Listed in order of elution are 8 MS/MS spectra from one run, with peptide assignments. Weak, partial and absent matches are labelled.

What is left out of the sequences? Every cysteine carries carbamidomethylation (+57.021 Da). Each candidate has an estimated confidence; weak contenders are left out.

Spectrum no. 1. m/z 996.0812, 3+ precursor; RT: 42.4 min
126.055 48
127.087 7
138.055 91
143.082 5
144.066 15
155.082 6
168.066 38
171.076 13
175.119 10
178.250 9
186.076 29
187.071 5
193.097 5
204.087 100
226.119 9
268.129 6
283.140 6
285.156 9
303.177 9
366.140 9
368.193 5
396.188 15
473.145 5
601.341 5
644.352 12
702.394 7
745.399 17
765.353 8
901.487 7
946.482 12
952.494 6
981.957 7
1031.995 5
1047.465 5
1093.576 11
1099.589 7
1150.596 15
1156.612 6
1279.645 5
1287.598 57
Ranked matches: no confident match

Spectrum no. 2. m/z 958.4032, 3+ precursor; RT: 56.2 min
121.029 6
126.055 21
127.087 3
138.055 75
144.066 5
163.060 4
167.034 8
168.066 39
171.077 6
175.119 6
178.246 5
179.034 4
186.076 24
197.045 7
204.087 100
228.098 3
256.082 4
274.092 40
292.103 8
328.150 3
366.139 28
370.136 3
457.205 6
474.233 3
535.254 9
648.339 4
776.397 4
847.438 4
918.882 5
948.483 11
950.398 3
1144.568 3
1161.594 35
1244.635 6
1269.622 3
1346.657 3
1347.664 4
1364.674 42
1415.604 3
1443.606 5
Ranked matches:
#1 N(+1710.60)VTAQICIDK selected as M+1 [high]
Mods: an N-glycan of composition HexNAc3Hex5NeuAc1 on N1
Matched intensity: 77%
Source protein: Collagen alpha-1(VI) chain (COL6A1, P12109)
Fragment ions:
535.254 → y4
648.339 → y5
776.397 → y6
847.438 → y7
948.483 → y8
138.055 → HexNAc fragment oxonium
144.066 → HexNAc fragment oxonium
168.066 → HexNAc-2H2O oxonium
186.076 → HexNAc-H2O oxonium
204.087 → HexNAc oxonium
274.092 → NeuAc-H2O oxonium
292.103 → NeuAc oxonium
366.139 → HexHexNAc oxonium
1161.594 → Y0
1364.674 → Y1

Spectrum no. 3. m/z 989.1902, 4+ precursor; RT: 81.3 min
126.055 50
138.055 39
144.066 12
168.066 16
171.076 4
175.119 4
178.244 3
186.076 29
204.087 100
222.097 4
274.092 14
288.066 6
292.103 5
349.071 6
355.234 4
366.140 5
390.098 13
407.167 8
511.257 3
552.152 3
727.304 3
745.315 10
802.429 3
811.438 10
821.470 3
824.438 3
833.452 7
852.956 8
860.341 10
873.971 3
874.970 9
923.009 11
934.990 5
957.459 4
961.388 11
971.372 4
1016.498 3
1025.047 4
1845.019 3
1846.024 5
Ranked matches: unknown

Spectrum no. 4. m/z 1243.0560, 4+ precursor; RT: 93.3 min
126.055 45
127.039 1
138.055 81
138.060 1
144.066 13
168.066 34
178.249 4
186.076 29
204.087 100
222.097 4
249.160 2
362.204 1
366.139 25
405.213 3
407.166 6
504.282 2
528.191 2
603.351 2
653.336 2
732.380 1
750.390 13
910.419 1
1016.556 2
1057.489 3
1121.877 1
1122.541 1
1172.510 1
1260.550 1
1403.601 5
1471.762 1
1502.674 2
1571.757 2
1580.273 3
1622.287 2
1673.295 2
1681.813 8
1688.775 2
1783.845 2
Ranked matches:
#1 YIQVVYLHNNNISVVGSSDFCPPGHNTK, glycosylated (about 1810 Da of glycan, composition uncertain) [high]
Fragment ions:
362.204 → y3
653.336 → y6
750.390 → y7
910.419 → y8
1057.489 → y9
1172.510 → y10
1403.601 → y13
1502.674 → y14
1688.775 → y16
405.213 → b3
504.282 → b4
603.351 → b5
1016.556 → b8
1471.762 → b12
732.380 → y7-H2O
1783.845 → y17-H2O
249.160 → a2
138.055 → HexNAc fragment oxonium
144.066 → HexNAc fragment oxonium
168.066 → HexNAc-2H2O oxonium
186.076 → HexNAc-H2O oxonium
204.087 → HexNAc oxonium
366.139 → HexHexNAc oxonium
528.191 → Hex2HexNAc oxonium
1580.273 → Y0^2
1681.813 → Y1^2

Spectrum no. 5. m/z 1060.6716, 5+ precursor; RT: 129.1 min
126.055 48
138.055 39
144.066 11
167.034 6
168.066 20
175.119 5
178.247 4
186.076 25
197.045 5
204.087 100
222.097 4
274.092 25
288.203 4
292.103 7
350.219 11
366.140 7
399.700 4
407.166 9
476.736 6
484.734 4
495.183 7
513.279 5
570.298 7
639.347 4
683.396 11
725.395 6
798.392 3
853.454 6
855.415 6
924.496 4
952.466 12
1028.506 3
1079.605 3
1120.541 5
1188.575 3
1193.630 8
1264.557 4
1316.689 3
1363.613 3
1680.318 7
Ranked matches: none found

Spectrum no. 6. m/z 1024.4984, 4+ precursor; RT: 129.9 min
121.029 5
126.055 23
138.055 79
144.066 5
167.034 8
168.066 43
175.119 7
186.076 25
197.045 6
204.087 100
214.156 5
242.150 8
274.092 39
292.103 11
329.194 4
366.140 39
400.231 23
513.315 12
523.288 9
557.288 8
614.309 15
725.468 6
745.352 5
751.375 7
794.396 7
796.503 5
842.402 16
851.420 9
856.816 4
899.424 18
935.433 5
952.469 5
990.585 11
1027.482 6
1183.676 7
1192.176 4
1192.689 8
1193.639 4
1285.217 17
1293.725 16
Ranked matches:
#1 QLINALQIN(+1710.60)NTAVGHALVLPAGR selected as M+1 [high]
Mods: an N-glycan of composition HexNAc3Hex5NeuAc1 on N9
Matched intensity: 71%
Source protein: Collagen alpha-3(VI) chain (COL6A3, P12111)
Fragment ions:
175.119 → y1
400.231 → y4
513.315 → y5
725.468 → y7
796.503 → y8
990.585 → y10
242.150 → b2
523.288 → b5-NH3
214.156 → a2
138.055 → HexNAc fragment oxonium
144.066 → HexNAc fragment oxonium
168.066 → HexNAc-2H2O oxonium
186.076 → HexNAc-H2O oxonium
204.087 → HexNAc oxonium
274.092 → NeuAc-H2O oxonium
292.103 → NeuAc oxonium
366.140 → HexHexNAc oxonium
1192.176 → Y0^2
1293.725 → Y1^2

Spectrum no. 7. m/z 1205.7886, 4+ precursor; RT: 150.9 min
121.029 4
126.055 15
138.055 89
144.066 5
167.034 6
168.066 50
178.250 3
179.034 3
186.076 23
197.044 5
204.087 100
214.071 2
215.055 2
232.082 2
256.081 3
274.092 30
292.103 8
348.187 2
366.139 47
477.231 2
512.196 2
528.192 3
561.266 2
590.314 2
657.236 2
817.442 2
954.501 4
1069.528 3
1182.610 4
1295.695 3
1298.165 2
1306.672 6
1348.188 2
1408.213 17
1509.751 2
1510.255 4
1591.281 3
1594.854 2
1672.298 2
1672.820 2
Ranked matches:
#1 AFENVTDLQWLILDHNLLENSK plus an N-glycan near 2206 Da; its composition is open, taking the precursor as the M+2 isotope peak [high]
Fragment ions:
348.187 → y3
477.231 → y4
590.314 → y5
817.442 → y7
954.501 → y8
1069.528 → y9
1182.610 → y10
1295.695 → y11
1594.854 → y13
561.266 → b5
138.055 → HexNAc fragment oxonium
144.066 → HexNAc fragment oxonium
168.066 → HexNAc-2H2O oxonium
186.076 → HexNAc-H2O oxonium
204.087 → HexNAc oxonium
274.092 → NeuAc-H2O oxonium
292.103 → NeuAc oxonium
366.139 → HexHexNAc oxonium
512.196 → HexHexNAcFuc oxonium
528.192 → Hex2HexNAc oxonium
657.236 → HexHexNAcNeuAc oxonium
1306.672 → Y0^2
1408.213 → Y1^2
1509.751 → Y2^2
1510.255 → Y2^2 iso1

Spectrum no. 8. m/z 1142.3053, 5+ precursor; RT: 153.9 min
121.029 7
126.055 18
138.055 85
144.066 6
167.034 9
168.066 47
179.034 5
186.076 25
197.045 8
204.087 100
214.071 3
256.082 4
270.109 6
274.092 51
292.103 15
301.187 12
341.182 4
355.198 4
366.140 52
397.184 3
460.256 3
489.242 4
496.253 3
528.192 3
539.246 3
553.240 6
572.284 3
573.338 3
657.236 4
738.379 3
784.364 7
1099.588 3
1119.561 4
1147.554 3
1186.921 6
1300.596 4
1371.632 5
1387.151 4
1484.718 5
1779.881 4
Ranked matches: no peptide assigned

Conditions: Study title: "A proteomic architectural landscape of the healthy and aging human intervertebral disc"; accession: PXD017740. The sample was prepared from Homo sapiens. Sample details: material: intervertebral disc; extract: 4M guanidine hydrochloride extract, tryptic peptides; fraction: high pH reversed-phase fraction 2. Digestion of the proteins employed trypsin. Run on Orbitrap Fusion Lumos, fragmented with HCD.